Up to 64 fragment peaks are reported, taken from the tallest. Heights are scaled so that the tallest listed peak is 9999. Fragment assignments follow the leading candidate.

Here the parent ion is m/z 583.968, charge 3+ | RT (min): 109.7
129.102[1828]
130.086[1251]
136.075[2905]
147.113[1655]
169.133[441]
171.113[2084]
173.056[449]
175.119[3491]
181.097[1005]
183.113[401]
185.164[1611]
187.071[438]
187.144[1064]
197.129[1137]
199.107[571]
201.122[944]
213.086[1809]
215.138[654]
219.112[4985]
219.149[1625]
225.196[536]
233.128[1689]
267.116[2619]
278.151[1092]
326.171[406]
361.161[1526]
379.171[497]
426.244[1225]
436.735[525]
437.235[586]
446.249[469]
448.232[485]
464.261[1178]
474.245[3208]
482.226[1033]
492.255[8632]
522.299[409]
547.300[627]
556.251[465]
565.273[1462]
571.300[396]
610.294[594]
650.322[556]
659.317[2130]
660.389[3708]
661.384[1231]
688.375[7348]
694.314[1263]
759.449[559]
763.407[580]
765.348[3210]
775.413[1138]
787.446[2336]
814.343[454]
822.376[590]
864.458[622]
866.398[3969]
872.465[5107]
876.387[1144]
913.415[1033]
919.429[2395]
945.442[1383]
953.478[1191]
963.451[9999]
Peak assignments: y1 +R (175.119) | y4 +FQD (565.273) | y5 +E (694.314) | y6 +A (765.348) | y7 +T (866.398) | y8 +P (963.451) | y8^2 (482.226) | b4 (379.171) | b5 +I (492.255) | b7 +PV (688.375) | b8 +V (787.446) | y8-18 (945.442) | b4-18 (361.161) | b5-18 (474.245) | b6-18 (571.300) | a5 (464.261) | a8 (759.449) | internal PV-28 (169.133) | internal PT-28 (171.113) | internal PT-18 (181.097) | internal TI-28 (187.144) | internal PV (197.129) | internal PT (199.107) | internal TI (215.138)
Proposed peptide: (+26)-HGGTIPVVPTAEFQDR, probability 85%
Modified residues: an acetaldehyde adduct on the N-terminus; Backbone bonds with an ion: 9 of 15; Source protein: Glutamate dehydrogenase 1, mitochondrial (Glud1, P26443); Protein positions: 481-496; Organism: Mus musculus; Neutral mass: 1748.882 Da

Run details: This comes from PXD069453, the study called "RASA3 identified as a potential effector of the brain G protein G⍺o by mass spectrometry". Origin (species): Mus musculus. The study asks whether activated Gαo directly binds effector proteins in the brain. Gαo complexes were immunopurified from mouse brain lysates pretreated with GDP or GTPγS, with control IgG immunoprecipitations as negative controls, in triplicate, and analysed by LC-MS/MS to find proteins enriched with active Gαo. Peptides were produced with trypsin as the protease. Note that the data were acquired on Q Exactive Plus with HCD fragmentation.